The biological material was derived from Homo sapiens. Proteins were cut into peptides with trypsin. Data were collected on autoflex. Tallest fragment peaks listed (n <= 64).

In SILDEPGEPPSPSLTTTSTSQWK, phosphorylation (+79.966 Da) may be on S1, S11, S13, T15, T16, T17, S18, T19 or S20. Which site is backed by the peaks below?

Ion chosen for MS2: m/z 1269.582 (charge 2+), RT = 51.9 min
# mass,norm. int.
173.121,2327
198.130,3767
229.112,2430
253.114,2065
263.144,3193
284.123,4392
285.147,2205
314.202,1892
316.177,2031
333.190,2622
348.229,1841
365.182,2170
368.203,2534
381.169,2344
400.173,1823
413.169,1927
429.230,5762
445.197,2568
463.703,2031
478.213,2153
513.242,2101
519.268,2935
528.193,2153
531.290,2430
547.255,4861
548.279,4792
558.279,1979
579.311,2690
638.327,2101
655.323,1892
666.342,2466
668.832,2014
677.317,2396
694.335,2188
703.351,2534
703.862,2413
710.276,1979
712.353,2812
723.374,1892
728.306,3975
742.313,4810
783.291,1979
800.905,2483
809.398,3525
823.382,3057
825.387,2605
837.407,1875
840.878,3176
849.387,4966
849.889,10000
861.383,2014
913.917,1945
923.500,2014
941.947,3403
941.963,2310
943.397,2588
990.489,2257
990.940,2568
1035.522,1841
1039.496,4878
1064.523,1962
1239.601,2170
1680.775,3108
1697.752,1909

The location is S11: SILDEPGEPPS(+79.97)PSLTTTSTSQWK. The ion evidence from y12^2+ at 668.832 and y11 at 1239.601 matches a modified S11 and not a modification on S13. The signal assigned to y12^2+ at 668.832, y9 at 1039.496 and y11 at 1239.601 is compatible with S11 and not with T15. When tested against y12^2+ at 668.832, y9 at 1039.496 and y11 at 1239.601, the placement at S11 holds and the placement at T16 does not.

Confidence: 0.95
What each peak is:
* 333.190 = y2
* 548.279 = y4
* 837.407 = y7
* 1039.496 = y9
* 1239.601 = y11
* 668.832 = y12^2+
* 1697.752 = y15
* 849.387 = y15^2+
* 913.917 = y16^2+
* 990.940 = y18^2+
* 314.202 = b3
* 429.230 = b4
* 558.279 = b5
* 655.323 = b6
* 712.353 = b7
* 703.351 = y13-H3PO4^2+
* 1680.775 = y15-NH3
* 840.878 = y15-NH3^2+
* 941.963 = y18-H3PO4^2+
* 694.335 = b7-H2O
* 823.382 = b8-H2O
* 284.123 = int. EPG
* 849.889 = y15^2+ isotope